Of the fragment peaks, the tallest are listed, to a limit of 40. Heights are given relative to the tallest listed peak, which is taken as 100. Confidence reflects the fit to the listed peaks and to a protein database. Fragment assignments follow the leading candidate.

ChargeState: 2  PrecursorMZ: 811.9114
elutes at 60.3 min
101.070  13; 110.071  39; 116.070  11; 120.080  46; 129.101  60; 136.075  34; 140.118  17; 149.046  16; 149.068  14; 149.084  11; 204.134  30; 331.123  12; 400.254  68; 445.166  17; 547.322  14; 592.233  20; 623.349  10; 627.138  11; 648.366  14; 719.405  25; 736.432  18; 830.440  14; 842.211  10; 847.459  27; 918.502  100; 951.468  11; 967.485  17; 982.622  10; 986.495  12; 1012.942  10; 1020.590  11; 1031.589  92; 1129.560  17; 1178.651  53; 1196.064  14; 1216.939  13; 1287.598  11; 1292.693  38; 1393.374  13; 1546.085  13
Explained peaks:
204.134  y2
400.254  y4
547.322  y5
648.366  y6
719.405  y7
847.459  y8
918.502  y9
1031.589  y10
1178.651  y11
1292.693  y12
331.123  b3
445.166  b4
592.233  b5
830.440  y8-NH3
101.070  immonium Q
120.080  immonium F
Ranked matches:
1. SDQNFLAQATFPVKG (99%)
Chemical formula: C73H111N19O23; Mass error: -1.1 ppm; Explained intensity: 59%; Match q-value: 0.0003; Taxon: Bos taurus; Neutral mass: 1621.808 Da; Residues whose order the peaks leave open: S1-Q3, P12-V13, K14-G15

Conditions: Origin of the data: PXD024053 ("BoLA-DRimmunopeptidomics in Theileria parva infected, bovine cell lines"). Taxon: Bos taurus. No digest: the peptides were measured without adding a protease.